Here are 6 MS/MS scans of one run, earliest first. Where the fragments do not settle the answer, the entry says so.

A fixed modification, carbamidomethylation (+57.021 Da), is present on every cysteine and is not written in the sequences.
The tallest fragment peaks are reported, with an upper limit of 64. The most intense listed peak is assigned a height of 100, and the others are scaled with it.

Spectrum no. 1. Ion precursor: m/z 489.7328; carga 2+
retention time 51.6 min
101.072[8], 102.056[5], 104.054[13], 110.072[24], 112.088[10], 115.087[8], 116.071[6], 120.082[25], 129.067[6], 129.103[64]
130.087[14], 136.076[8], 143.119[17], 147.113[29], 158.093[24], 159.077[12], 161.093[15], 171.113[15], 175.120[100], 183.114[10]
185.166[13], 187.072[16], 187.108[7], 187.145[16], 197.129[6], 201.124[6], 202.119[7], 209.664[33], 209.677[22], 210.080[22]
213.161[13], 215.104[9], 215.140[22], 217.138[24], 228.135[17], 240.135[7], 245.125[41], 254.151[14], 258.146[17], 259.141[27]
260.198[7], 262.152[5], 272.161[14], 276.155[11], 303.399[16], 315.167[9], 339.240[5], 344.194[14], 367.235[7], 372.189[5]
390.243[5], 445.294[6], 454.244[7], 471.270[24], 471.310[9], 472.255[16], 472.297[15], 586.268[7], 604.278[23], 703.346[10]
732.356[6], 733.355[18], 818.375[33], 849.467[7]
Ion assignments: -
Suggested sequence: no confident match

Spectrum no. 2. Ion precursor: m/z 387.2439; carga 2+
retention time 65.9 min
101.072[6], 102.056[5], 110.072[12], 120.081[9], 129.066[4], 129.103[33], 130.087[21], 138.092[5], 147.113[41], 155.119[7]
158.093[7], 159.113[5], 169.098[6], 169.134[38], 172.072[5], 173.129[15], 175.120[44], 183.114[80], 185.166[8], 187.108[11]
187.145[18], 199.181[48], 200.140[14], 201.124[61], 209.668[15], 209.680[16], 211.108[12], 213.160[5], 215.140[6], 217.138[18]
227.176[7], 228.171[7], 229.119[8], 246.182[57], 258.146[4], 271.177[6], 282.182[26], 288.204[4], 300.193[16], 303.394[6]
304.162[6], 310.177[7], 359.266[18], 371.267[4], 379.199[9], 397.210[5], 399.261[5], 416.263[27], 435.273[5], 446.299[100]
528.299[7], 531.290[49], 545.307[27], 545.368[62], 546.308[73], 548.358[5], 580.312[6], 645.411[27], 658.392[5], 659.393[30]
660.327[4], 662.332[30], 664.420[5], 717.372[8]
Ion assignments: 102.056 a_1, 129.103 y_1-H2O, 130.087 y_1-NH3, 147.113 y_1, 201.124 a_2, 211.108 b_2-H2O, 215.140 y_4-NH3++, 228.171 y_2-H2O, 229.119 b_2, 246.182 y_2, 300.193 a_3, 310.177 b_3-H2O, 359.266 y_3, 397.210 b_4-H2O, 399.261 internal VVSI, 446.299 y_4, 545.368 y_5
Suggested sequence: EVVSIVK (95%)
Precursor error: +4.9 ppm
Bonds covered: 5 of 6

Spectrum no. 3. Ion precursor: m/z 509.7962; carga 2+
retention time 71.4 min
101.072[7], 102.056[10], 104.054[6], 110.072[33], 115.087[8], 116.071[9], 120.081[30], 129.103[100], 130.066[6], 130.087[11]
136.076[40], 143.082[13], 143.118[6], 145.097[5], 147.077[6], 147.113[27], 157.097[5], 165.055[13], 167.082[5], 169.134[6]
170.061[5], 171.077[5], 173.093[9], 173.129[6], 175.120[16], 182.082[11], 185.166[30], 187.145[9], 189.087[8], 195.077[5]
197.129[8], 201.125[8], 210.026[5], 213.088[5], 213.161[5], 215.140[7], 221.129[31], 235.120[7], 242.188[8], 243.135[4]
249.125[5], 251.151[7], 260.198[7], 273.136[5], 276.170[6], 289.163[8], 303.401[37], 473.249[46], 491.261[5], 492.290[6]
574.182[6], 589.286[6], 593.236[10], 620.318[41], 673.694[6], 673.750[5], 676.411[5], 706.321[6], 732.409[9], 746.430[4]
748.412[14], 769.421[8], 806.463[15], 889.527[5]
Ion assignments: -
Suggested sequence: unknown

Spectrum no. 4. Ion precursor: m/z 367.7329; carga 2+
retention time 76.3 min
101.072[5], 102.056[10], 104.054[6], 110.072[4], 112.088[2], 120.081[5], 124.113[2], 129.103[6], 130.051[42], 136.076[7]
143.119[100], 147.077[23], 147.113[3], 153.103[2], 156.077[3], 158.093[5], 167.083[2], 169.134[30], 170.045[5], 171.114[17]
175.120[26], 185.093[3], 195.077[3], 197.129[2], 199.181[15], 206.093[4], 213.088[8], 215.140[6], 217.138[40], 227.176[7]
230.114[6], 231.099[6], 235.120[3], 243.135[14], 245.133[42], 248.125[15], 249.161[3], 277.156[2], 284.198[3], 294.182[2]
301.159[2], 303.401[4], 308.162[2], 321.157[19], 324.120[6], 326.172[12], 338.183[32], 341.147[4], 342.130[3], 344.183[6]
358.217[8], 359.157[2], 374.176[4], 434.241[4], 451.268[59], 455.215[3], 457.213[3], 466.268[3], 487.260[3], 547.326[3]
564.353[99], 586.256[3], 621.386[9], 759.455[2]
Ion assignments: -
Suggested sequence: unidentified

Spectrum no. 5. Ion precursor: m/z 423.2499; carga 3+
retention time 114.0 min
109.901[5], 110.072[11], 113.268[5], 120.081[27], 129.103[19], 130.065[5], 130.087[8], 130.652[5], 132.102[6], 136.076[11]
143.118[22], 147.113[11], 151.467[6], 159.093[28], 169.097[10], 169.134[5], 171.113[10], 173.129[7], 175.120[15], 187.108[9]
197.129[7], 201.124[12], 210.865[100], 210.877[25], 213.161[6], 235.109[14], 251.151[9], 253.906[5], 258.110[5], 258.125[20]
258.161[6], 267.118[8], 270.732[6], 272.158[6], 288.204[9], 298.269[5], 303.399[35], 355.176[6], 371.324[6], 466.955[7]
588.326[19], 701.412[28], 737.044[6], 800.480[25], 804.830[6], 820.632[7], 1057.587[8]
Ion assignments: -
Suggested sequence: unidentified

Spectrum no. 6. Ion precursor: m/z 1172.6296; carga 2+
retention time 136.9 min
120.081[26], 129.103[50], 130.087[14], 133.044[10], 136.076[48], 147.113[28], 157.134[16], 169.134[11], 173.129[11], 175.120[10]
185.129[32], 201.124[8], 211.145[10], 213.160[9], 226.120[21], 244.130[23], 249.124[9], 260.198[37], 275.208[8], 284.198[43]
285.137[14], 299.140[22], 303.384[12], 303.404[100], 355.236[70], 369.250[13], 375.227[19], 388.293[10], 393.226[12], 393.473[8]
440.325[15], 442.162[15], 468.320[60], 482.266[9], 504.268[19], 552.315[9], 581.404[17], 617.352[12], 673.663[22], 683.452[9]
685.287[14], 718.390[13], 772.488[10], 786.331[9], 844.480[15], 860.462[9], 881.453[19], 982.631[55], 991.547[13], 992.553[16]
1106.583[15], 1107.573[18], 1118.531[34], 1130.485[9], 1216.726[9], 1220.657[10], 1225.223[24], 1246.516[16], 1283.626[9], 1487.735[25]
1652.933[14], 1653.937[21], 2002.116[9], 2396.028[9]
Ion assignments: -
Suggested sequence: no peptide assigned

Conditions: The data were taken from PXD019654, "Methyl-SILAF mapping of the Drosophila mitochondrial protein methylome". Sample species: Drosophila melanogaster. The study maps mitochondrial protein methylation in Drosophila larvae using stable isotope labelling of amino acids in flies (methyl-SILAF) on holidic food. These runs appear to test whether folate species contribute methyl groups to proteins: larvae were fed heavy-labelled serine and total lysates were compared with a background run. The digestion used trypsin. The fragmentation method was HCD.